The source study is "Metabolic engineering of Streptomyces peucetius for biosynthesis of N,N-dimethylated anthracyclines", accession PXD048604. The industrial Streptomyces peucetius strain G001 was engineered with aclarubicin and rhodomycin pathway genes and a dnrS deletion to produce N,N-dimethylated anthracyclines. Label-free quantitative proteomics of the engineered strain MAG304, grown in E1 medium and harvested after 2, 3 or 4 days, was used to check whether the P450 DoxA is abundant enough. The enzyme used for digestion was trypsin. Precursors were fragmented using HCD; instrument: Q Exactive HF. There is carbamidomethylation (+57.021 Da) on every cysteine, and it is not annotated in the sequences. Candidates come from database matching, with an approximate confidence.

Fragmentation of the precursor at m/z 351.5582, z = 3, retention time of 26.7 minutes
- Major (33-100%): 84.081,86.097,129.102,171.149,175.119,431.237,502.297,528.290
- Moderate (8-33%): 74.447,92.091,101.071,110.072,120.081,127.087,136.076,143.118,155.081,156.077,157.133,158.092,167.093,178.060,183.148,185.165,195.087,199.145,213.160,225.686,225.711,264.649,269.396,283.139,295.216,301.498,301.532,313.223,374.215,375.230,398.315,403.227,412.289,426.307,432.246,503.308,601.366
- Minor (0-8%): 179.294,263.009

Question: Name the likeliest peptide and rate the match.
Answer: KALIVPGGAAR
Probability: 0.99

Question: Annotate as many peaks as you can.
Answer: 84.081 = immonium K-NH3 | 86.097 = immonium L/I | 158.092 = y1-NH3 | 175.119 = y1 | 264.649 = y6++ | 283.139 = internal PGGA | 295.216 = b3-H2O | 313.223 = b3 | 374.215 = y4 | 398.315 = a4 | 426.307 = b4 | 431.237 = y5 | 528.290 = y6

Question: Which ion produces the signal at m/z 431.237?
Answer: Ion: y5. m/z: 431.237. Corresponds to the last 5 residues (GGAAR), charge 1+.

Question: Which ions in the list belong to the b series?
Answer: b3 and b4.

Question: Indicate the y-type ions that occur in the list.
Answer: y1, y4, y5 and y6.